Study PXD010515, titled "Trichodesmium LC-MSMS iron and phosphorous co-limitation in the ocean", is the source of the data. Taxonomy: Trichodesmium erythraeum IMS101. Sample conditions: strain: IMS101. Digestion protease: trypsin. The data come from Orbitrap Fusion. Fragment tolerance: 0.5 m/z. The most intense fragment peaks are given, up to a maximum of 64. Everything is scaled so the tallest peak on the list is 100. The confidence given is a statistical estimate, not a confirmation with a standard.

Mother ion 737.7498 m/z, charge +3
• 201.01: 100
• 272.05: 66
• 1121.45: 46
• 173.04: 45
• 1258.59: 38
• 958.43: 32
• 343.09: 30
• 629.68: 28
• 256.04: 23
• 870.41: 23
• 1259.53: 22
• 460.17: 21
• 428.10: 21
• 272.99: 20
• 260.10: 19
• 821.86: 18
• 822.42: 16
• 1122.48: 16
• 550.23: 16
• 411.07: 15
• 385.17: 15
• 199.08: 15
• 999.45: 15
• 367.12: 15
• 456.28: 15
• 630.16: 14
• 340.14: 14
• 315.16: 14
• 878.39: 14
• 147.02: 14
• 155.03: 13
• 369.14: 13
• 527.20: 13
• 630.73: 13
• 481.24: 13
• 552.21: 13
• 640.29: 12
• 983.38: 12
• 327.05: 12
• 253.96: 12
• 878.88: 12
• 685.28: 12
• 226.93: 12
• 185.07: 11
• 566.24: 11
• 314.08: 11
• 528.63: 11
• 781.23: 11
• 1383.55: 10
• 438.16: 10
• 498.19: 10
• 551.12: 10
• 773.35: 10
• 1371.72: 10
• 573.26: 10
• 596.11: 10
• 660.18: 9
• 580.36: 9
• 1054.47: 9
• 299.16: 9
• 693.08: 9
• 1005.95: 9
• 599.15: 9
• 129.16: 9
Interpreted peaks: 147.02 -> y1, 173.04 -> a2, 201.01 -> b2, 253.96 -> b3-H2O, 260.10 -> y2, 272.05 -> b3, 343.09 -> b4, 438.16 -> b5-H2O, 456.28 -> b5, 460.17 -> y4, 552.21 -> y10-H2O²⁺ or b6-NH3, 573.26 -> y5, 629.68 -> y11²⁺, 640.29 -> b7, 660.18 -> y6, 773.35 -> y7, 821.86 -> y15²⁺, 878.39 -> y16²⁺, 958.43 -> y9, 1005.95 -> y19²⁺, 1121.45 -> y10, 1122.48 -> y10 M+1, 1258.59 -> y11, 1259.53 -> y11 M+1, 1371.72 -> y12
Possible identities:
* AEAALLASLLHYGQLSIAEIK - 99%
Mods: none | Monoisotopic mass: 2210.2311 Da | Precursor neutral mass: 2210.228 Da | Residues whose order the peaks leave open: A1-E2, S8-L9, G13-Q14, A18-E19